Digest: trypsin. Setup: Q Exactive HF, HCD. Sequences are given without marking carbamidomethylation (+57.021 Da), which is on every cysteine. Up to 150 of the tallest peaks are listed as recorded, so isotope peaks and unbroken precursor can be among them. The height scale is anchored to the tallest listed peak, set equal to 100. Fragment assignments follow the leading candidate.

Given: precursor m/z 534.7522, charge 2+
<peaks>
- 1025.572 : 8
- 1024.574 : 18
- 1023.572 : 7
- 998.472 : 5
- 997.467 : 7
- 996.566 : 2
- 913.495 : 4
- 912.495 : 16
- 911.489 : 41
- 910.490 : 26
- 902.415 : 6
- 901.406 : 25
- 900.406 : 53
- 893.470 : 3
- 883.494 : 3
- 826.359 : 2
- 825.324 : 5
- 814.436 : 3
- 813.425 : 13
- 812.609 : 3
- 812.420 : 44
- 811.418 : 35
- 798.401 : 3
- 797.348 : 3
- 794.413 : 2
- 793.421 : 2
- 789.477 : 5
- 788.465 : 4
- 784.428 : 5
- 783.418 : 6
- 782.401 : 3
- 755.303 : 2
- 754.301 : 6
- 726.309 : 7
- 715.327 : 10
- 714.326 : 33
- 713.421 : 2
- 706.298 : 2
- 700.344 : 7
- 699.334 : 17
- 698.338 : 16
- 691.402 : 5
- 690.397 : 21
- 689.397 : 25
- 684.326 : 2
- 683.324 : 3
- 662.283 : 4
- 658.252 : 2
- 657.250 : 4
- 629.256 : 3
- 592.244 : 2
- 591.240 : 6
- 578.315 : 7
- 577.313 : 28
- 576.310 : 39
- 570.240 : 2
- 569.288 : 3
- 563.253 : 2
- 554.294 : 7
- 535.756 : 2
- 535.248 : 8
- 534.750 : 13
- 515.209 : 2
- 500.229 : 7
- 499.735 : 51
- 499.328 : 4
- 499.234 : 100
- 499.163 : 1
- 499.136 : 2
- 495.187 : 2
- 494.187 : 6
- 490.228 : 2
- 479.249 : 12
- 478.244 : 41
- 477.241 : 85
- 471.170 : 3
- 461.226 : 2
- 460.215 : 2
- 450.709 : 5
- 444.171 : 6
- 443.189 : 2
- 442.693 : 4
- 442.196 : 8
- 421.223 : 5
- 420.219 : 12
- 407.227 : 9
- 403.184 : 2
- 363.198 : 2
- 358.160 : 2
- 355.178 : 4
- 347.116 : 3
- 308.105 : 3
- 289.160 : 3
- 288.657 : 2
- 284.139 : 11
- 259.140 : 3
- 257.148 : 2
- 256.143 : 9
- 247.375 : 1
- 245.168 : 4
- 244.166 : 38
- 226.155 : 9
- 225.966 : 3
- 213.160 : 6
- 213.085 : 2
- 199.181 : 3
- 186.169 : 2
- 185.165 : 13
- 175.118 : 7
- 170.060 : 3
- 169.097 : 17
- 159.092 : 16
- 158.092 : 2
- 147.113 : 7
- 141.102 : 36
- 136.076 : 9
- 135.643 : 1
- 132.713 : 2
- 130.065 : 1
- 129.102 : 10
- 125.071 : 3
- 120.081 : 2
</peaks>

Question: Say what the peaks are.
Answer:
y1 +K	147.113
y2 +P	244.166
y3 +Y	407.227
y4 +F	554.294
y5 +C	714.326
y6 +W	900.406
y6(2+)	450.709
y7 +P	997.467
y7(2+)	499.234
b2 +AP	169.097
b3 +W	355.178
b4 +C	515.209
b5 +F	662.283
b6 +Y	825.324
y1-H2O	129.102
y6-NH3(2+)	442.196
a2	141.102
a6	797.348
prec(2+)	534.750
int PWC	444.171
int CFY	471.170
int WCF	494.187
int PWCF	591.240
int WCFY	657.250
int PWCFY	754.301
imm. F	120.081
imm. Y	136.076
imm. W	159.092
y2 iso1	245.168
int WCF iso1	495.187
y7(2+) iso1	499.735
prec(2+) iso1	535.248
int PWCF iso1	592.244
int WCFY iso1	658.252
y5 iso1	715.327
int PWCFY iso1	755.303
y6 iso1	901.406
y6 iso2	902.415
y7 iso1	998.472

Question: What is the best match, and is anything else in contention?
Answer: APWCFYPK
Confidence: 0.99
Runners-up: none in contention
Further peaks fit a co-eluting peptide: KPDIDEIVLVGGSTR, 3+, precursor 533.63. Ions: y1 175.118, b2 226.155, y3 363.198, y4 420.219, y5 477.241, y6 576.310, y7 689.397, b6 698.338, y8 788.465, b7 811.418, b8 910.490, b9 1023.572